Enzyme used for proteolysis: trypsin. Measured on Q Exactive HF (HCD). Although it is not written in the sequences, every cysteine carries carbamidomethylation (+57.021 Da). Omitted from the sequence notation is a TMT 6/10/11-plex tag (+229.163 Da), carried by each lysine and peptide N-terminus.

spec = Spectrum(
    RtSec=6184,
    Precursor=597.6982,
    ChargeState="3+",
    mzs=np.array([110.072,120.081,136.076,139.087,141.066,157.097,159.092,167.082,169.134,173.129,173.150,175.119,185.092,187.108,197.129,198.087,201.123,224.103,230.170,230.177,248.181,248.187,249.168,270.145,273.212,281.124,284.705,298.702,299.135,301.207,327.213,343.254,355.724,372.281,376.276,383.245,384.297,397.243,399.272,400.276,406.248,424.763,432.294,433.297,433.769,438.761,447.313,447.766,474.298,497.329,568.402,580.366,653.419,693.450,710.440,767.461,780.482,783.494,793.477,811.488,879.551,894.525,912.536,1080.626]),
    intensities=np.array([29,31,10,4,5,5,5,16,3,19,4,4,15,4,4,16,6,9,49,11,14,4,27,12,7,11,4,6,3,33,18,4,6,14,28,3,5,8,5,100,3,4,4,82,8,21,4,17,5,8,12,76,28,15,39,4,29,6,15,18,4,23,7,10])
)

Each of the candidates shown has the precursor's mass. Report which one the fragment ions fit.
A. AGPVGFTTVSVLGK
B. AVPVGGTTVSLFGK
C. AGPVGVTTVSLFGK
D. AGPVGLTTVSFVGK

Pick B, AVPVGGTTVSLFGK.

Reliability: confident, 99%
Fragment assignments: {"376.276": "y(1)", "433.297": "y(2)", "580.366": "y(3)", "693.450": "y(4)", "780.482": "y(5)", "879.551": "y(6)", "301.207": "b(1)", "400.276": "b(2)", "497.329": "b(3)", "653.419": "b(5)", "710.440": "b(6)", "811.488": "b(7)", "912.536": "b(8)", "793.477": "b(7)-H2O", "894.525": "b(8)-H2O", "1080.626": "b(10)-H2O", "273.212": "a(1)", "372.281": "a(2)", "783.494": "a(7)", "157.097": "internal VG", "169.134": "internal VP-CO", "173.129": "internal TV-CO", "187.108": "internal VS", "197.129": "internal VP", "201.123": "internal TV", "120.081": "F immonium", "230.170": "whole tag"}